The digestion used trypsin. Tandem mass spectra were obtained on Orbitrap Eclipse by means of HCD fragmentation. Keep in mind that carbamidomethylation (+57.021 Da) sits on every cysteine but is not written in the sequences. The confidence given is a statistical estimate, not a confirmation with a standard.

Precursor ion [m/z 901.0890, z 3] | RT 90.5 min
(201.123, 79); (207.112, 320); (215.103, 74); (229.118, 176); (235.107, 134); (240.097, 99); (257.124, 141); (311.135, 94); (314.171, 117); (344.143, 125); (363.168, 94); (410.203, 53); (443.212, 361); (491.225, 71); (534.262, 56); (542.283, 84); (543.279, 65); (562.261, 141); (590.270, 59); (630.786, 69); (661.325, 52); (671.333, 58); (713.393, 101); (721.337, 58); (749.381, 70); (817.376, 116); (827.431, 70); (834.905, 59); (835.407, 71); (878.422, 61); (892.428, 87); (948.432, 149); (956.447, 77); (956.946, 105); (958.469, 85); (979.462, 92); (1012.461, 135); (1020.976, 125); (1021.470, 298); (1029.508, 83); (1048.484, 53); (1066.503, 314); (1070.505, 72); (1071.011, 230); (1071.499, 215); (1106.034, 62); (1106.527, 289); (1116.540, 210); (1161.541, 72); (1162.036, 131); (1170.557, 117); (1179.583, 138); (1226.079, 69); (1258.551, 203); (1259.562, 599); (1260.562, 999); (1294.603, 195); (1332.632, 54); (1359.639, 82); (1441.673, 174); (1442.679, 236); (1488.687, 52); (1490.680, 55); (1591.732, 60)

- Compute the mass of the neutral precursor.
  Applying (m/z − 1.00728) × 3 yields 2700.245 Da.

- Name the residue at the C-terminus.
  Arginine [R].

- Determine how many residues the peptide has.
  23 residues.

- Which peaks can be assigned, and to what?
  int(IS) 201.123
a2 207.112
int(VE) 229.118
b2 235.107
int(QQ) 257.124
b3 363.168
b4 491.225
b5 562.261
b6 661.325
y12++ 721.337
y6 749.381
y14++ 834.905
y14++ isotope 835.407
y7 878.422
y15++ 892.428
y16++ 956.447
y16++ isotope 956.946
y8 979.462
y17-NH3++ 1012.461
y17++ 1020.976
y17++ isotope 1021.470
y9-H2O 1048.484
y9 1066.503
y18++ 1070.505
y19++ 1106.034
y20-NH3++ 1161.541
y20-NH3++ isotope 1162.036
y10 1179.583
b11 1260.562
y11 1294.603
y12 1441.673
y12 isotope 1442.679

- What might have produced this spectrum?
  SFQQAVEQDNLFDISTEEESTKR
Confidence: confident
Likely also present: VDVEVPDVDLECPDAK (2+, m/z 900.42): b2 215.103, b3 314.171, b4 443.212, b5 542.283, y11 1258.551